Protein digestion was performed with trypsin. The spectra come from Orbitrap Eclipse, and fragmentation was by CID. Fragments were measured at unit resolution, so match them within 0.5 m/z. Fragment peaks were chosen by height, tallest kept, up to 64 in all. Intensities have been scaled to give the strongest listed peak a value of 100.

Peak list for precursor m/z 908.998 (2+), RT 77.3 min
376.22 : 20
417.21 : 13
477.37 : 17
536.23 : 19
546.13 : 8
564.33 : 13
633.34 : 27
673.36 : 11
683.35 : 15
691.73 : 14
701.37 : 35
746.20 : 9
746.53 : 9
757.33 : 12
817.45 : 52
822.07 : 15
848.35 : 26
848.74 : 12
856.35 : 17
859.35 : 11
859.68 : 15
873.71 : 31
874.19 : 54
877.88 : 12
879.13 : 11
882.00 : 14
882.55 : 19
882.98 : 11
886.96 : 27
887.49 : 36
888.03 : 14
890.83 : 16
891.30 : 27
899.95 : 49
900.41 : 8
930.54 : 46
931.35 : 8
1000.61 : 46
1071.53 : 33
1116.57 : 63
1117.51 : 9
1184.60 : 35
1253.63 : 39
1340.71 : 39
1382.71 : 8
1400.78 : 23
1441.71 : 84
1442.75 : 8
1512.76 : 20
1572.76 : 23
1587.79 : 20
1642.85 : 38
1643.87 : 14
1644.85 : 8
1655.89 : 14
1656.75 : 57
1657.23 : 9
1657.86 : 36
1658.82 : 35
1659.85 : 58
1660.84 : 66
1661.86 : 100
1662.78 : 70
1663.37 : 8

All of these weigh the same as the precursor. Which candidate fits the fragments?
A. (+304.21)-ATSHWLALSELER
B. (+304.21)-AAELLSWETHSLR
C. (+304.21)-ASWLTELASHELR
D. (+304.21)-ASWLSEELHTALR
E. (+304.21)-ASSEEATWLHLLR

A, peptide (+304.21)-ATSHWLALSELER.

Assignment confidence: confident, 99%
Fragment assignments: 417.21 y3, 546.13 y4, 633.34 y5, 746.53 y6, 817.45 y7, 930.54 y8, 1116.57 y9, 1253.63 y10, 1340.71 y11, 1441.71 y12, 376.22 b1, 477.37 b2, 564.33 b3, 701.37 b4, 887.49 b5, 1000.61 b6, 1071.53 b7, 1184.60 b8, 1400.78 b10, 1642.85 b12, 822.07 b12^2, 683.35 b4-18, 1382.71 b10-18, 536.23 a3, 673.36 a4, 899.95 precursor-18^2, 931.35 y8 isotope, 1117.51 y9 isotope, 1442.75 y12 isotope, 1643.87 b12 isotope